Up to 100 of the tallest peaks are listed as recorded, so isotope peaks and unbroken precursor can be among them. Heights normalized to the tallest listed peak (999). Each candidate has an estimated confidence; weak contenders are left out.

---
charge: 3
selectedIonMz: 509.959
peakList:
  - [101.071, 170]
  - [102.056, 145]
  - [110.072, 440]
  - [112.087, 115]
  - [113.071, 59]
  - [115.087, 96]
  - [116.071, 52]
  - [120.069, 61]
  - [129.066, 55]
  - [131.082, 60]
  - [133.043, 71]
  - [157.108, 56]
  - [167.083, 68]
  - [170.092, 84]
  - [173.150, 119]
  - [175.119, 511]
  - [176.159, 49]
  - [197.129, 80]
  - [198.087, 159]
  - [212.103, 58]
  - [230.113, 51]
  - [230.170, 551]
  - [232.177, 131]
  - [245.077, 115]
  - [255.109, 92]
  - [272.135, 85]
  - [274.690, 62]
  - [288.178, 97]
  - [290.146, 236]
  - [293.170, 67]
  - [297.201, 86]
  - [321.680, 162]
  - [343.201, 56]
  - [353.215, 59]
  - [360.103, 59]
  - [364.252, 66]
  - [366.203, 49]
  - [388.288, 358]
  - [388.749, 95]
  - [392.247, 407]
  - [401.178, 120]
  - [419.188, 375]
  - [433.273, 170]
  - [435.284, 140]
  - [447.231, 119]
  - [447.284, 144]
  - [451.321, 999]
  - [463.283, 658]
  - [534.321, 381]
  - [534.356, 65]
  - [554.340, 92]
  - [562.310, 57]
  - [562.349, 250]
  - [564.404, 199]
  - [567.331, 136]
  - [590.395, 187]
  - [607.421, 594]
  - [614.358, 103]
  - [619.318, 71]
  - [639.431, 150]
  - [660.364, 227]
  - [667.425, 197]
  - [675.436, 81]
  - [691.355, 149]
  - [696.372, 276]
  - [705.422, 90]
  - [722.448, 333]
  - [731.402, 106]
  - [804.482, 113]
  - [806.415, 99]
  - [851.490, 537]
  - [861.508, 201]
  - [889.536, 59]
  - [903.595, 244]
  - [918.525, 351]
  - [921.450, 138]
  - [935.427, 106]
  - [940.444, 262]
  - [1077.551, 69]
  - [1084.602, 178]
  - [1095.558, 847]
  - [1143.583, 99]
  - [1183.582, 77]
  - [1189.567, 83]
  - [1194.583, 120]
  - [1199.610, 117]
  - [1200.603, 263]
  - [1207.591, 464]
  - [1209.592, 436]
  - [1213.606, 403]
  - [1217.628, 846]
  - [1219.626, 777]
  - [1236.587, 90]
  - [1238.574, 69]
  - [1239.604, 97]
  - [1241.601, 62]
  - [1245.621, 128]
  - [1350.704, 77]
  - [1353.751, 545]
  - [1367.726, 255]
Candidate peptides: {"[TMTpro]-SAVDEDRK[TMTpro]": 0.99}
Mods: a TMTpro tag on the N-terminus and a TMTpro tag on K8; Calculated monoisotopic mass: 1526.8550 Da; Backbone bonds with an ion: 7 of 7; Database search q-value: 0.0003; Protein match: Cullin-2 (CUL2, Q13617); Neutral mass: 1526.855 Da
Fragment ions: 102.06 (imm E), 112.09 (imm R-17), 353.22 (y3-17(2+)), 360.10 (DED internal), 364.25 (a1), 392.25 (b1), 401.18 (EDR internal), 435.28 (a2), 451.32 (y1), 463.28 (b2), 534.36 (a3), 562.35 (b3), 590.40 (y2-17), 607.42 (y2), 705.42 (y3-17), 722.45 (y3), 806.42 (b5), 851.49 (y4), 921.45 (b6), 1077.55 (b7)

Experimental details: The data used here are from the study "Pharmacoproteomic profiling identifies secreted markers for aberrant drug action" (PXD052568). Sample species: Homo sapiens. Secretome or cell samples prepared by SP3 with trypsin/LysC digestion, TMT or TMTpro labelling, and high-pH reversed-phase fractionation. Nano-LC C18 (50 cm) separation, data-dependent HCD on Q Exactive or Orbitrap Fusion Lumos. Proteolysis was carried out with trypsin.